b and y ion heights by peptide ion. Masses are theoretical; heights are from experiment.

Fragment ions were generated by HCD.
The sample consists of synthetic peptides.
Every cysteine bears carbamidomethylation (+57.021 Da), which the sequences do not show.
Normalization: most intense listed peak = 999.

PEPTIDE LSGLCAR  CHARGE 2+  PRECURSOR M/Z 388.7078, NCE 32
175.1190 250 y1
201.1234 80 b2
246.1561 50 y2
258.1448 30 b3
260.1390 10 y4^2
406.1867 200 y3
519.2708 70 y4
576.2922 659 y5
663.3243 999 y6

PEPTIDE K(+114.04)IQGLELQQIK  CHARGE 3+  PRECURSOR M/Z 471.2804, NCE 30
147.1128 470 y1
242.6475 100 b3^2
260.1969 200 y2
315.2027 190 y5^2
356.2292 230 b2
388.2554 240 y3
484.2878 170 b3
516.3140 539 y4
541.3093 829 b4
629.3981 999 y5
654.3933 500 b5
758.4407 919 y6
783.4359 360 b6
871.5247 60 y7
928.5462 220 y8

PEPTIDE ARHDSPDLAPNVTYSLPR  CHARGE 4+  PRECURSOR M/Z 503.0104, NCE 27
175.1190 20 y1
240.6193 30 b4^2
272.1717 130 y2
284.1353 80 b5^2
318.1792 100 y5^2
354.1772 20 b10^3
365.2044 10 b3
368.7030 50 y6^2
385.2558 120 y3
390.1752 170 b7^2
392.1915 20 b11^3
425.2143 20 b12^3
446.7172 280 b8^2
458.8969 70 b13^3
472.2878 799 y4
480.2314 60 b4
482.2358 729 b9^2
523.7851 30 y9^2
530.7621 120 b10^2
567.2634 150 b5
587.7836 849 b11^2
635.3511 999 y5
637.3178 310 b12^2
687.8417 70 b13^2
736.3988 460 y6
779.3431 60 b7
835.4672 30 y7
892.4272 80 b8
963.4643 470 b9
1174.5599 20 b11

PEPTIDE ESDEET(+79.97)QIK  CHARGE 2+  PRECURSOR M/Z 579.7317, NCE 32
147.1128 999 y1
217.0819 240 b2
260.1969 320 y2
332.1089 80 b3
388.2554 110 y3
569.2695 180 y4
698.3121 290 y5
827.3546 260 y6
942.3816 250 y7
1029.4136 200 y8

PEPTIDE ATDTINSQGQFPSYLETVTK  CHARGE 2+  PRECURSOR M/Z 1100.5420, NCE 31
147.1128 70 y1
173.0921 130 b2
248.1605 240 y2
288.1190 80 b3
347.2289 80 y3
389.1667 470 b4
448.2766 240 y4
502.2508 110 b5
577.3192 200 y5
616.2937 60 b6
690.4033 220 y6
703.3257 80 b7
831.3843 30 b8
853.4666 100 y7
888.4058 50 b9
940.4986 70 y8
1016.4644 40 b10
1037.5514 999 y9
1163.5327 40 b11
1184.6198 450 y10
1312.6783 80 y11
1369.6998 509 y12
1497.7584 70 y13
1584.7904 190 y14
1698.8334 210 y15

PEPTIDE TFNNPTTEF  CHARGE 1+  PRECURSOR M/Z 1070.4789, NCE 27
249.1234 60 b2
363.1663 40 b3
396.1765 100 y3
477.2092 230 b4
574.2620 50 b5
594.2770 999 y5
675.3097 60 b6
708.3199 120 y6
776.3574 80 b7
822.3629 40 y7
905.4000 110 b8